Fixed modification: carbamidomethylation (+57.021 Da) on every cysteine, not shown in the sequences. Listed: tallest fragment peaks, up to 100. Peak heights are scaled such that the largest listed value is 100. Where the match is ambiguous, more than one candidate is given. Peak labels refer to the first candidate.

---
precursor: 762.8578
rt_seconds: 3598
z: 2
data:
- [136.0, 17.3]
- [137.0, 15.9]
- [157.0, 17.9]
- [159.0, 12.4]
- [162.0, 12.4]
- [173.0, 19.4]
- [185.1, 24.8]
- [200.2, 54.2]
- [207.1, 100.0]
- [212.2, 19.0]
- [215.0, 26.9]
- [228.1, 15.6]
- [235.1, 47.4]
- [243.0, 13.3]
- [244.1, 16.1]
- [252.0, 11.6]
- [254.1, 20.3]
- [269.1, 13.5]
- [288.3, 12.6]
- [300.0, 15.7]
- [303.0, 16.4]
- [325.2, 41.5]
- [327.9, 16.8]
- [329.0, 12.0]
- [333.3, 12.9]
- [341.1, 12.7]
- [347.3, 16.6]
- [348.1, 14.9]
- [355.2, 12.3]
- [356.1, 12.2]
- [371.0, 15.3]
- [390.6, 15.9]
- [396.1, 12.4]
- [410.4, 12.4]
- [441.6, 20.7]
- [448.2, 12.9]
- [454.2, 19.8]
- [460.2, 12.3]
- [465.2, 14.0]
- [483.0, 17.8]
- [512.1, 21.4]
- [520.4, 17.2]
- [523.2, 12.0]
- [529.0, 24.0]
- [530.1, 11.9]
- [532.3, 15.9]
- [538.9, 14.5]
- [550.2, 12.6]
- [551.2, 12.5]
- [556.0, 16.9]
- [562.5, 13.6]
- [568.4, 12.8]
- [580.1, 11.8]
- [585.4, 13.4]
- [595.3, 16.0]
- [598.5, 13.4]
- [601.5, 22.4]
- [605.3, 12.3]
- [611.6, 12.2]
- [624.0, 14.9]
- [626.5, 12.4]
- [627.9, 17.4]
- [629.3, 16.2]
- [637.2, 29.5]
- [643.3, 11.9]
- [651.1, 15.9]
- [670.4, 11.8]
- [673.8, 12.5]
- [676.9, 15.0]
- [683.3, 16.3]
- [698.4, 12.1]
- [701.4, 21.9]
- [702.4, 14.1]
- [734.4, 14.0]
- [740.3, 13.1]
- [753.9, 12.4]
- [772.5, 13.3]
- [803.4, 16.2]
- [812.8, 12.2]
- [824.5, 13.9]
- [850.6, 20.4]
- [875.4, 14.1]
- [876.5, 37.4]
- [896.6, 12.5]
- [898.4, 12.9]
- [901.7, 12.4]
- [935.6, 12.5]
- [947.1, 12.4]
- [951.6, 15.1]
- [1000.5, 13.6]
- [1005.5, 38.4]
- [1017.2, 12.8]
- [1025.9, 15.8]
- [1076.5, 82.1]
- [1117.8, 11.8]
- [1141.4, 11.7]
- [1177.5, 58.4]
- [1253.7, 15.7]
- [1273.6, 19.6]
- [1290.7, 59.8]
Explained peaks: 212.2 is y2 +GK[+8.0142]; 325.2 is y3 +L; 454.2 is y4 +E; 601.5 is y5 +F; 876.5 is y7 +DC; 1005.5 is y8 +E; 1076.5 is y9 +A; 1177.5 is y10 +T; 1290.7 is y11 +L; 235.1 is b2 +SF; 520.4 is b5 +LTA; 207.1 is a2; 753.9 is parent-H2O^2+
First choice: SFLTAEDCFELGK[+8.0142]
Match confidence: confident, 99%
PTMs: a heavy SILAC label on K13 | Chemical formula: C61[13C]6H101N13[15N]2O23S | Monoisotopic mass: 1523.7057 Da | Precursor mass error: -3.1 ppm | Species: Homo sapiens | Observed mass: 1523.701 Da

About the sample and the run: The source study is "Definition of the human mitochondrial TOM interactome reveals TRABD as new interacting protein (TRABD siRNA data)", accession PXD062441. Source species: Homo sapiens. Proteolysis: trypsin. The fragmentation method was HCD, and the measurements were made on Orbitrap Ascend. Expect fragment mass errors of up to 0.5 m/z.